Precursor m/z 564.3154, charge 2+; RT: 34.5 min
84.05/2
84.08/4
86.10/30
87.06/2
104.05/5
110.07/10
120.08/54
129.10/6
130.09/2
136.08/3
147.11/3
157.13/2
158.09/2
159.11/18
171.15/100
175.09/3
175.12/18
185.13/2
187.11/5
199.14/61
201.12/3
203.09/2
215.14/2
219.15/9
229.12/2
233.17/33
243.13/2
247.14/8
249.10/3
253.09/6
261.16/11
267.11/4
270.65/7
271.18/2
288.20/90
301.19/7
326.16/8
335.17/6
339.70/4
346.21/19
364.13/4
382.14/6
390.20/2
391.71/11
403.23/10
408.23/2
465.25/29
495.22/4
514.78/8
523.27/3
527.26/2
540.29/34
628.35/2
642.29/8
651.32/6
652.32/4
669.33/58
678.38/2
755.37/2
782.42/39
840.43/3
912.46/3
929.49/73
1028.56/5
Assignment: VVFIEHDLR
Estimated probability: 0.99
Mods: none | Mass error: +2.4 ppm | Matched intensity: 90% | Cleavages seen: 8 of 8 | Observed mass: 1126.616 Da
What each peak is: Imm-E-18 at 84.05, Imm-L/I at 86.10, Imm-H at 110.07, Imm-F at 120.08, y1-17 at 158.09, a2 at 171.15, y1 at 175.12, b2 at 199.14, internal DL-28 at 201.12, internal IE-28 at 215.14, internal VF-28 at 219.15, internal DL at 229.12, internal FI-28 at 233.17, internal IE at 243.13, internal VF at 247.14, internal EH-18 at 249.10, internal HD at 253.09, internal FI at 261.16, internal EH at 267.11, y4^2 at 270.65, y2-17 at 271.18, y2 at 288.20, y5-18^2 at 326.16, y5^2 at 335.17, b3 at 346.21, internal EHD-18 at 364.13, internal EHD at 382.14, internal FIE at 390.20, y6^2 at 391.71, y3 at 403.23, y7^2 at 465.25, internal IEHD at 495.22, y8^2 at 514.78, internal FIEH at 527.26, y4 at 540.29, y5-18 at 651.32, y5 at 669.33, y6 at 782.42, b7 at 840.43, y7-17 at 912.46, y7 at 929.49, y8 at 1028.56

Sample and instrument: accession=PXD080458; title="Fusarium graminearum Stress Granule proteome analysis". organism=Fusarium graminearum. Recorded for this sample: extract: stress granule-enriched fraction. enzyme=trypsin. Data were collected on Q Exactive.